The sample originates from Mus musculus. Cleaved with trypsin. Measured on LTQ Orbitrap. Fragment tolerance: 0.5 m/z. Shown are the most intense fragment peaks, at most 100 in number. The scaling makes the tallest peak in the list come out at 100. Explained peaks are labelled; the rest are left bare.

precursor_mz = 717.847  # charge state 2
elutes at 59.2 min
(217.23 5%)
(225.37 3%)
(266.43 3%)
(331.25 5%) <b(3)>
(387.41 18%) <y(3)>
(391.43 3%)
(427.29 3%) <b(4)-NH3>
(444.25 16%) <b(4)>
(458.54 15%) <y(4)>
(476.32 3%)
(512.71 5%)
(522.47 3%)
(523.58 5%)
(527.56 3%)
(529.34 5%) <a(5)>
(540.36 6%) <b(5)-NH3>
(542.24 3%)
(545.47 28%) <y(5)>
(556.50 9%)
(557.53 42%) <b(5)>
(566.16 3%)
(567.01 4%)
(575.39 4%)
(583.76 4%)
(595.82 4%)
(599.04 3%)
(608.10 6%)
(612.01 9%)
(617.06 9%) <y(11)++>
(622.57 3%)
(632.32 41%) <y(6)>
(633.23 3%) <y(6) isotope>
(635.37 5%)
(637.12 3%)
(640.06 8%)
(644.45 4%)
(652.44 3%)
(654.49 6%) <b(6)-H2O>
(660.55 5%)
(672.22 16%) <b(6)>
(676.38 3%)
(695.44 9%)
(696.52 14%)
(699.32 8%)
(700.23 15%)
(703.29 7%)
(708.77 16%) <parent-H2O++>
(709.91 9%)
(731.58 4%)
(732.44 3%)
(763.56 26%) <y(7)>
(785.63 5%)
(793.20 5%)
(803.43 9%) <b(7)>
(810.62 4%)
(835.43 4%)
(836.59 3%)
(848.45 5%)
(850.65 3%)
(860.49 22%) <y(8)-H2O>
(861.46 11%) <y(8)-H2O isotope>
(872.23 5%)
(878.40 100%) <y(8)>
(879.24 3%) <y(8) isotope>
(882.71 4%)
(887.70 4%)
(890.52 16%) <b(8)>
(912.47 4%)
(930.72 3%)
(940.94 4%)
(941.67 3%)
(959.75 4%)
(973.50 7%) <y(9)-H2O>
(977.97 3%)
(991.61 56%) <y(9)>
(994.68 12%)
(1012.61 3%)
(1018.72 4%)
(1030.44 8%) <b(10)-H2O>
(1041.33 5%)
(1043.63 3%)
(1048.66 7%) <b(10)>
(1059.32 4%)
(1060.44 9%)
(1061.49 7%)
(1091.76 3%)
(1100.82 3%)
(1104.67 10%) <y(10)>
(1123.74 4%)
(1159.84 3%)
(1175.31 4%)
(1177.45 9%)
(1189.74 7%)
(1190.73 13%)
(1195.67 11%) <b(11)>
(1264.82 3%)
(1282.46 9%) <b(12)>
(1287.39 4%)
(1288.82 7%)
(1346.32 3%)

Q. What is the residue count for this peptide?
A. Peptide length = 13 residues.

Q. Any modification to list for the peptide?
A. Yes, list a heavy SILAC label on K13.

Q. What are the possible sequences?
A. SDQLLDMSSAFSK[Label:13C(6)]
ID confidence: near certain

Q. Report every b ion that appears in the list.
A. b3, b4, b5, b6, b7, b8, b10, b11 and b12.

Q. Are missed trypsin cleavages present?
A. Missed sites: 0.

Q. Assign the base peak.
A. The peak at m/z 878.40 comes from y(8), that is, the last 8 residues (DMSSAFSK), charge 1+.

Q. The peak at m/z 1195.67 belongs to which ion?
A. The ion b(11) gives the peak at m/z 1195.67; it corresponds to the first 11 residues (SDQLLDMSSAF), charge 1+.